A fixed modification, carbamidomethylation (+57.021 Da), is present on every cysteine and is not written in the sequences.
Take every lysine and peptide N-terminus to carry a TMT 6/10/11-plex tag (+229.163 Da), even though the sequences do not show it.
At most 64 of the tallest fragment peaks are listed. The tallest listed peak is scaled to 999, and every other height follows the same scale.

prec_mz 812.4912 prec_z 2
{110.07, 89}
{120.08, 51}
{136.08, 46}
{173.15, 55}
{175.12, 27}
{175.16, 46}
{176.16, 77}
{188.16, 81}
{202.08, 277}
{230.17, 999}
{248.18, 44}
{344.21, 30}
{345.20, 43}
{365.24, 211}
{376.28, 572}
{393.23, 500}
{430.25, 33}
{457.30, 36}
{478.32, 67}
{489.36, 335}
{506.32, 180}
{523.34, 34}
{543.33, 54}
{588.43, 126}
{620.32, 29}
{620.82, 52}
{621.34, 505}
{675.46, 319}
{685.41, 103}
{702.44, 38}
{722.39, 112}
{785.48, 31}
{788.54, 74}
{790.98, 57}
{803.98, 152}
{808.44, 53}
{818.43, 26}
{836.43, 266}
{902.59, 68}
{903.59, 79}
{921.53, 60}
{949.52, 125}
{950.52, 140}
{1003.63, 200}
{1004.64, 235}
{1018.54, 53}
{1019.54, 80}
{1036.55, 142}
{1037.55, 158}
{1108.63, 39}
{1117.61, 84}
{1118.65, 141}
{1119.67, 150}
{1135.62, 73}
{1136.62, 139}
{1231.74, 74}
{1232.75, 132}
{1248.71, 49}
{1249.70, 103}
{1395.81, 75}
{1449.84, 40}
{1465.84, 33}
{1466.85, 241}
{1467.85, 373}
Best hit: YIDTNISVIK
Conf.: 0.99
Calculated monoisotopic mass: 1622.9649 Da | Error: +1.8 ppm | Protein: D-glucuronyl C5-epimerase C-terminal domain-containing protein (EU348_16720, A0A411DQT5) | Residues whose order the peaks leave open: none
Marked peaks: 376.28 (y1); 489.36 (y2); 588.43 (y3); 675.46 (y4); 788.54 (y5); 902.59 (y6); 1003.63 (y7); 1231.74 (y9); 393.23 (b1); 506.32 (b2); 621.34 (b3); 722.39 (b4); 836.43 (b5); 949.52 (b6); 1036.55 (b7); 1135.62 (b8); 1248.71 (b9); 818.43 (b5-H2O); 1018.54 (b7-H2O); 1117.61 (b8-H2O); 365.24 (a1); 478.32 (a2); 808.44 (a5); 921.53 (a6); 136.08 (imm Y); 230.17 (tag ion); 950.52 (b6 isotope); 1004.64 (y7 isotope); 1037.55 (b7 isotope)

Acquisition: This one is from Chryseobacterium sp. P567. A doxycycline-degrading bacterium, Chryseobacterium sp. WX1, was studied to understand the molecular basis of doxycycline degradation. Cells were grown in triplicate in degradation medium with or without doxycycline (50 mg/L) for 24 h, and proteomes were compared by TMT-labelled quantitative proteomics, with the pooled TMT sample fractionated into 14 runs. Experimental condition: strain: WX1; material: cells; time: 24 h; medium: doxycycline degradation medium. The digestion used trypsin. Spectra were acquired by HCD fragmentation; the instrument was Orbitrap Exploris 480.